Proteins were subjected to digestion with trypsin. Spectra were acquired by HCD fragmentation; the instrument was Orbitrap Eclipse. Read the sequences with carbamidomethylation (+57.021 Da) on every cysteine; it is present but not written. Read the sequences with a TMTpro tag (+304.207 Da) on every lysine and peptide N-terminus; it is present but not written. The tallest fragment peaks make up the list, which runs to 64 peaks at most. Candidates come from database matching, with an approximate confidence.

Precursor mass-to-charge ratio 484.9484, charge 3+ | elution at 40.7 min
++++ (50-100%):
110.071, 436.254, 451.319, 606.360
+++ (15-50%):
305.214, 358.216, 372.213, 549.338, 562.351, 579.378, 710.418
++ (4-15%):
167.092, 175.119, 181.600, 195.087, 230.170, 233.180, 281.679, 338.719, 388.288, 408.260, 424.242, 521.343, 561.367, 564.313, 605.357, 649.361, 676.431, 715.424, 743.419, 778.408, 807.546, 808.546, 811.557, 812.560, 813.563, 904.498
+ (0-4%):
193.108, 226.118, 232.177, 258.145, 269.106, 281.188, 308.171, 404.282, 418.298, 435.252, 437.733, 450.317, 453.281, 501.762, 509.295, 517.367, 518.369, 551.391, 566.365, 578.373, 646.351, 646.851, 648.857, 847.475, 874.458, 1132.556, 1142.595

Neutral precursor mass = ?
Multiplying (m/z − 1.00728) by 3 gives a neutral mass of 1451.823 Da.

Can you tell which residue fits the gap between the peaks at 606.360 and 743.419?
For a gap of 137.059, the match is histidine (H), with residue mass 137.059.

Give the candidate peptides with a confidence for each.
  MIGHMQK - very strong, 99%

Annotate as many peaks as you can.
y1 (451.319) | y2 (579.378) | y3 (710.418) | y4 (847.475) | y4(2+) (424.242) | y5 (904.498) | y6(2+) (509.295) | b1 (436.254) | b2 (549.338) | b3 (606.360) | b4 (743.419) | b4(2+) (372.213) | b5 (874.458) | b5(2+) (437.733) | b6(2+) (501.762) | y2-H2O (561.367) | y2-NH3 (562.351) | y2-NH3(2+) (281.679) | a1 (408.260) | a2 (521.343) | a4 (715.424) | int GH-CO (167.092) | int GH (195.087) | int HM (269.106) | int IGH (308.171) | immonium H (110.071) | intact tag (305.214)

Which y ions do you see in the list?
y1, y2, y3, y4, y5 and y6.